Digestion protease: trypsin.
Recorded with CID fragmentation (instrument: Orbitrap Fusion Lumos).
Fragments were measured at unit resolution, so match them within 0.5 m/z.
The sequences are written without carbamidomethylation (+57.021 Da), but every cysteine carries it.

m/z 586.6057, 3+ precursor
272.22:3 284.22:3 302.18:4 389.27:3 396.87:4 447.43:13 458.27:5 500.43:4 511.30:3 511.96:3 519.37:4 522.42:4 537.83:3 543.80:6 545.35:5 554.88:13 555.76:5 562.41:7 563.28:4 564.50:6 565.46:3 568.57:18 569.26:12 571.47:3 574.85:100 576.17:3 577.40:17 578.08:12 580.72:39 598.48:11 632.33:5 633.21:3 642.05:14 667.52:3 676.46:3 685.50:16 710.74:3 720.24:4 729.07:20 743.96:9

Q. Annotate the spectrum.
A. {"y8++": 447.43, "y9++": 511.30, "y10++": 554.88, "y11++": 598.48, "y12++": 642.05, "y13++": 685.50, "y14++": 729.07, "b3": 302.18, "b4": 389.27, "b3-H2O": 284.22, "b5-H2O": 458.27, "parent-H2O+++": 580.72}

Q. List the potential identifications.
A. (+42.01)-STASSSSSQTPHSAPQR
How sure: 98%

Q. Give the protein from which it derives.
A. Glucocorticoid-induced transcript 1 protein (Glcci1, Q8K3I9), residues 2 to 18.

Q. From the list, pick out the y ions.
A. y8, y9, y10, y11, y12, y13 and y14.

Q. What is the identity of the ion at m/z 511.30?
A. m/z 511.30 represents y9++, namely the last 9 residues (QTPHSAPQR), charge 2+.

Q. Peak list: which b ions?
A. b3 and b4.